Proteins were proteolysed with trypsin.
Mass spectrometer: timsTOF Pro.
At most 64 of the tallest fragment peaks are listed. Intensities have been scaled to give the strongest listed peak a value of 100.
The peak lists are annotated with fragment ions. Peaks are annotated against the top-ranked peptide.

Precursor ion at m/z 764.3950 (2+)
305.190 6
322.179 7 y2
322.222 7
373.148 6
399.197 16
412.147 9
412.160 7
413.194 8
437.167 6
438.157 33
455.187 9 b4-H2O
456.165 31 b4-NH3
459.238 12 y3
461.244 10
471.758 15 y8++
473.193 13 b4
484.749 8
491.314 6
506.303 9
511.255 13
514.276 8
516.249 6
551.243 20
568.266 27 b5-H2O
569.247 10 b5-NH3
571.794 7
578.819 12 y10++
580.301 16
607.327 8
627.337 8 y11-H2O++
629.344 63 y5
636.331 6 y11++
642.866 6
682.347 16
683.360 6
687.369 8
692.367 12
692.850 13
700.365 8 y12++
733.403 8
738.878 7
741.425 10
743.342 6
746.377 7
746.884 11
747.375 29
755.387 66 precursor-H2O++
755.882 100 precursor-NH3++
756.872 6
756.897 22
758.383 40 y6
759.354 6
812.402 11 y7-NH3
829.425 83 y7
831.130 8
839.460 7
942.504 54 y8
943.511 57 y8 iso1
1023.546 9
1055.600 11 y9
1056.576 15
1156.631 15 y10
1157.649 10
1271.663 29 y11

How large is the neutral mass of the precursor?
1526.775 Da, where the mass equals 2 times (m/z − 1.00728).

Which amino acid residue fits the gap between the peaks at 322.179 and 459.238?
The gap equals 137.059 and corresponds to histidine (H), which has a residue mass of 137.059.

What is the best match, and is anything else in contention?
{"QQDTILAEGLHFR": "99%"}

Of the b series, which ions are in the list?
b4.

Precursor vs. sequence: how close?
With a calculated m/z of 764.3993, the error comes to -5.7 ppm.

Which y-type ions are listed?
y2, y3, y5, y6, y7, y8, y9, y10, y11 and y12.